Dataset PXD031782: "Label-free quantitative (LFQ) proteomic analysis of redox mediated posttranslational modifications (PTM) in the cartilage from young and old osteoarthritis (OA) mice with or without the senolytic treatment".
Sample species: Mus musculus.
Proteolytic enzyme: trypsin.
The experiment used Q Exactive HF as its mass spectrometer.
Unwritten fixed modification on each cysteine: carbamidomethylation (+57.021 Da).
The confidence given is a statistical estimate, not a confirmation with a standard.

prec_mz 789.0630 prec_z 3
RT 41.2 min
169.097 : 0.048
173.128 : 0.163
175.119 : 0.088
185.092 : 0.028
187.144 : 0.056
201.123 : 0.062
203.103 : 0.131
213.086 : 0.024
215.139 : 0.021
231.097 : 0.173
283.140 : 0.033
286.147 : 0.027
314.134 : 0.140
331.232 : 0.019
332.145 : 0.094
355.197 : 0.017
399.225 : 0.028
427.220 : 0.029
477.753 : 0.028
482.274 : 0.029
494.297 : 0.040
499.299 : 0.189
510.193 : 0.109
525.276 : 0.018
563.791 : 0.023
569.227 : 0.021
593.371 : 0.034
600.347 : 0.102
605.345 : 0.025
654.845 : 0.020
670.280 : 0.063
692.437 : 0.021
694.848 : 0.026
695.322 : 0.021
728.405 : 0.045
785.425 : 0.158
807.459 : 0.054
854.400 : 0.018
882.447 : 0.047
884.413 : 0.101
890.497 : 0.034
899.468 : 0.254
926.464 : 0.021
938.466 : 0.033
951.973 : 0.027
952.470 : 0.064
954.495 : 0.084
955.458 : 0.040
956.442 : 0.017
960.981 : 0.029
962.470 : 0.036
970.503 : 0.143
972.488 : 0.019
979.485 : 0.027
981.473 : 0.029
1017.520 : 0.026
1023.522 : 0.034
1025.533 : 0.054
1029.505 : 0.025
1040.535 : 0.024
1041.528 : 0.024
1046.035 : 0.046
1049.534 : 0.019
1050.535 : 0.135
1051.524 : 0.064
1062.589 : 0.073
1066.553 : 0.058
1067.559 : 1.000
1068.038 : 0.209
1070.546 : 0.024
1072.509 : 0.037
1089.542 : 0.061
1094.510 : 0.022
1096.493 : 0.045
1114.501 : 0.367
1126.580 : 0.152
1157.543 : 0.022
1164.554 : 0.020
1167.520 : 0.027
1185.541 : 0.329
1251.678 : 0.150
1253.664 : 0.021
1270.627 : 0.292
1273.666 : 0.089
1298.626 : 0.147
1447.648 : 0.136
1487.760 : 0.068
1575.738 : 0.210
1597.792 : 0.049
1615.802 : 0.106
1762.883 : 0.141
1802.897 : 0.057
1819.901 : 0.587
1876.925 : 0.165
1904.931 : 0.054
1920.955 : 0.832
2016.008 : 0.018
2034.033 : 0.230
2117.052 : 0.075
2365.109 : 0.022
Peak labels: 175.119 y1 +R, 499.299 y4 +PVQ, 600.347 y5 +T, 728.405 y6 +Q, 785.425 y7 +G, 899.468 y8 +N, 970.503 y9 +A, 1067.559 y10 +P, 1251.678 y12 +AI, 694.848 y13^2+ +D[Cation:Na], 1487.760 y14 +V, 1615.802 y15 +Q, 1762.883 y16 +F, 1819.901 y17 +G, 1920.955 y18 +T, 960.981 y18^2+, 2034.033 y19 +I, 1017.520 y19^2+, 1068.038 y20^2+ +T, 231.097 b2 +TE, 332.145 b3 +T, 1114.501 b10, 1185.541 b11 +A, 1298.626 b12 +I, 286.147 y2-NH3, 482.274 y4-NH3, 882.447 y8-NH3, 1050.535 y10-NH3, 525.276 y10-H2O^2+, 1597.792 y15-H2O, 951.973 y18-H2O^2+, 952.470 y18-NH3^2+, 213.086 b2-H2O, 314.134 b3-H2O, 427.220 b4-H2O, 1096.493 b10-H2O, 1167.520 b11-H2O, 203.103 a2, 1157.543 a11, 1270.627 a12, 169.097 internal PA, 187.144 internal TI-CO, 215.139 internal TI, 283.140 internal PAN
Peptide call: TETITGFQVDAIPANGQTPVQR and a sodium ion in place of a proton (+21.982 Da), position not fixed by the fragments
Assignment confidence: 90%
Protein's organism: Mus musculus; Precursor neutral mass: 2364.167 Da